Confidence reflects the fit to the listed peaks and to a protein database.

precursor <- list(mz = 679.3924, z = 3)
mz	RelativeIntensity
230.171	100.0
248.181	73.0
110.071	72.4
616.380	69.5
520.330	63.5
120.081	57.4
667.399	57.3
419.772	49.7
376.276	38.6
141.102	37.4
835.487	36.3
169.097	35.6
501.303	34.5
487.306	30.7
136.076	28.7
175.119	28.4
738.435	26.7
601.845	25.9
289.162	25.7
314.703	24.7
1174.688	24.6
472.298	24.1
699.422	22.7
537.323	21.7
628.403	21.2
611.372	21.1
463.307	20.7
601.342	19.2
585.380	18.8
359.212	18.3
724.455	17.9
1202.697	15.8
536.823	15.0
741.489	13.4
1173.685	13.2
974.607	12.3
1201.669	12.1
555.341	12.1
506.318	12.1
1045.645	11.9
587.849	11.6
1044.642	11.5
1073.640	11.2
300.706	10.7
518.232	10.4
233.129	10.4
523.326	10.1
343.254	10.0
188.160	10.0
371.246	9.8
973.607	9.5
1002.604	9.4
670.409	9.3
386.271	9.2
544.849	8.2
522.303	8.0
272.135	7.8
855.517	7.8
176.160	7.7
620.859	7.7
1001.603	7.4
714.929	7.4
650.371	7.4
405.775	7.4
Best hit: (tmt)-RIELPYAEPAFGSK(tmt), 0.99
Calculated monoisotopic mass: 2035.1508 Da; Precursor error: +2.2 ppm; Share of listed intensity explained: 51%; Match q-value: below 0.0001; Organism: Homo sapiens
Ions assigned:
tag ion 230.171
y3 520.330
imm. F 120.081
y4 667.399
b5++ 419.772
y1 376.276
y6 835.487
b6++ 501.303
imm. Y 136.076
y5 738.435
b8++ isotope 601.845
b3++ 314.703
b3 628.403
b3-NH3 611.372
y2 463.307
b8++ 601.342
b4-NH3 724.455
b7++ 536.823
b4 741.489
a8 1173.685
b8 1201.669
b4++ 371.246
a6 973.607
b6 isotope 1002.604
b1 386.271
b6 1001.603
y4-NH3 650.371

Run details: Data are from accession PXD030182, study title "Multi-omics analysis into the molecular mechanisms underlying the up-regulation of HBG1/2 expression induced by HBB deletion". Material from Homo sapiens was analysed. The study asks how homozygous knockout of HBB in the human erythroid progenitor cell line HUDEP2 leads to up-regulation of HBG1/2 (fetal globin). Wild-type and HBB-knockout cells (three biological replicates each) were compared by ATAC-seq, RNA-seq, TMT-labelled proteomics and TiO2-enriched phosphoproteomics. Recorded for this sample: strain: HUDEP2; material: cells; mixed conditions: wild type and HBB knockout. Peptides were produced with trypsin as the protease. The fragmentation method was HCD, and the measurements were made on LTQ Orbitrap.